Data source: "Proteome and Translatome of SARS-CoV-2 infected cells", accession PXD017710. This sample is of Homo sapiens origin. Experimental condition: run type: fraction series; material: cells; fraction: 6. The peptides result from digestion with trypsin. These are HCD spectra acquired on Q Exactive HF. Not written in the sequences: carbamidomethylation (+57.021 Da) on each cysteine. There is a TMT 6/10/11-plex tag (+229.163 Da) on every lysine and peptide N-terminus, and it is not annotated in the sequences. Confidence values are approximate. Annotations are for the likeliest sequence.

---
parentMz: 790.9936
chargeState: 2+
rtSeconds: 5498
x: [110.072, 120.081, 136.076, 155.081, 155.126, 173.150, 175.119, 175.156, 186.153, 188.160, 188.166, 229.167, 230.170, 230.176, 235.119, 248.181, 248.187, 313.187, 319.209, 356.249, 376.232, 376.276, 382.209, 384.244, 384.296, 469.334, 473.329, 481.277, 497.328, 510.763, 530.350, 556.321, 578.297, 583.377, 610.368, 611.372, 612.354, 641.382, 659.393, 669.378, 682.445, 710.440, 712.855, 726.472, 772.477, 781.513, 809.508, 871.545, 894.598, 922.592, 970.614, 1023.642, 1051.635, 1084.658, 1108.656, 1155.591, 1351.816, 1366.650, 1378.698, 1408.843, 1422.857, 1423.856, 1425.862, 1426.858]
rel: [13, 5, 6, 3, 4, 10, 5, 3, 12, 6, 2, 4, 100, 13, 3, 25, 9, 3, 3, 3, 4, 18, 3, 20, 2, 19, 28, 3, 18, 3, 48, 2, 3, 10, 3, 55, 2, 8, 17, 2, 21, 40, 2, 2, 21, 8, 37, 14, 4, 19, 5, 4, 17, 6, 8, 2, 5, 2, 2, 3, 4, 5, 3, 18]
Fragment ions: 376.276 y1, 473.329 y2, 530.350 y3, 659.393 y4, 772.477 y5, 871.545 y6, 970.614 y7, 1084.658 y8, 384.244 b2, 497.328 b3, 611.372 b4, 710.440 b5, 809.508 b6, 922.592 b7, 1051.635 b8, 1108.656 b9, 641.382 y4-18, 356.249 a2, 469.334 a3, 583.377 a4, 682.445 a5, 781.513 a6, 894.598 a7, 1023.642 a8, 155.081 internal GP, 313.187 internal NVV, 230.170 whole tag
Shortlist:
1. PGLNVVLEGPK 0.99
PTMs: only the fixed ones
Molecular formula: C67[13C]8H127N15[15N]2O19
Calculated monoisotopic mass: 1579.9703 Da
Mass error: +1.5 ppm
Intensity explained: 73%
Protein: Probable rRNA-processing protein EBP2 (EBNA1BP2, Q99848)
Species: Homo sapiens
Residues whose order the peaks leave open: P1-G2